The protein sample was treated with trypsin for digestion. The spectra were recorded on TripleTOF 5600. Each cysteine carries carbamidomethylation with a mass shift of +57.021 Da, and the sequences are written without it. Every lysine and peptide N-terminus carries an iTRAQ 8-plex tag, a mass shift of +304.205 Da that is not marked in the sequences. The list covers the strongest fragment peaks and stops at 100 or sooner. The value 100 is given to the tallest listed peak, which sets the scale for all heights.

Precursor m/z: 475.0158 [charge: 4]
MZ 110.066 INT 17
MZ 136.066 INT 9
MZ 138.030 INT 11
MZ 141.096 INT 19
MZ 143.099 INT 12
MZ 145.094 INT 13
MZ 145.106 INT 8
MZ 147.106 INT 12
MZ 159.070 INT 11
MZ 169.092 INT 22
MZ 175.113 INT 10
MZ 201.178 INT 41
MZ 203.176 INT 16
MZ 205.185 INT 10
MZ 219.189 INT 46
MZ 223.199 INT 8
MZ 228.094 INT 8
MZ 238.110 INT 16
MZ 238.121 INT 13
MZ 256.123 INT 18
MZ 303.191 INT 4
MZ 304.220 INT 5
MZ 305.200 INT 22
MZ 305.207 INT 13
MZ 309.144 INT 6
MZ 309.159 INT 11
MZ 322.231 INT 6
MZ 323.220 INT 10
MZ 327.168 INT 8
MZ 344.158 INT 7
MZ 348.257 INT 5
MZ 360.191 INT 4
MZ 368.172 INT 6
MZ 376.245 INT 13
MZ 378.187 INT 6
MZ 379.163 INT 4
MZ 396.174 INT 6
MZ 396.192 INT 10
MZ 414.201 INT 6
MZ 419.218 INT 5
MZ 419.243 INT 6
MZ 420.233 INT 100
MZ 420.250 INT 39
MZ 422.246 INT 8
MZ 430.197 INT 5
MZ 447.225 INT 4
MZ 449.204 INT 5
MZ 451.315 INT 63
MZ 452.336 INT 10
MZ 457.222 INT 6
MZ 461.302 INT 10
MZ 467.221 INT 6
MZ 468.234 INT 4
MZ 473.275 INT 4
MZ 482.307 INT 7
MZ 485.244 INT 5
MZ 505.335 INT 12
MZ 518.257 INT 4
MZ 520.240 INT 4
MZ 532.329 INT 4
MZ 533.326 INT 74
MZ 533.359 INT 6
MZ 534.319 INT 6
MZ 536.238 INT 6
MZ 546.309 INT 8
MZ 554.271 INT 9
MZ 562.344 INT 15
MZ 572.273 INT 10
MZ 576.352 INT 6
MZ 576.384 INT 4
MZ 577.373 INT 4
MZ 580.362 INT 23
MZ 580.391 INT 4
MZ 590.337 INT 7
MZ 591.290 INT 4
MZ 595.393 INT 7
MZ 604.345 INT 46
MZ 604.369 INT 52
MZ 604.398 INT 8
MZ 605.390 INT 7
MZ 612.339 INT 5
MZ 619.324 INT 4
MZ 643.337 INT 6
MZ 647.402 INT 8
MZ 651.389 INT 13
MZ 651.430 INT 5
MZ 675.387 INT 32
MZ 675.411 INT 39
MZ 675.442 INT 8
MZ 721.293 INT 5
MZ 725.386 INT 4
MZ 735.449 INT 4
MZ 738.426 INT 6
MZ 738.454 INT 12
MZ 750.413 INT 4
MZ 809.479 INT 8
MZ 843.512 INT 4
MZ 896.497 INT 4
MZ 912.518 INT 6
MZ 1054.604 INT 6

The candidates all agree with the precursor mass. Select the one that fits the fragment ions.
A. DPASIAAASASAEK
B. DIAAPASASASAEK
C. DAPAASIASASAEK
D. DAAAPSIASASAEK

Select B (DIAAPASASASAEK).

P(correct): 99%
Matched peaks: 420.23 -> b1, 533.33 -> b2, 451.32 -> y1, 604.37 -> b3, 675.39 -> b4, 580.36 -> y2, 562.34 -> y2-18, 651.39 -> y3, 505.34 -> a2, 809.48 -> y5, 647.40 -> a4, 327.17 -> int APAS, 912.52 -> b7-18, 738.43 -> y4, 896.50 -> y6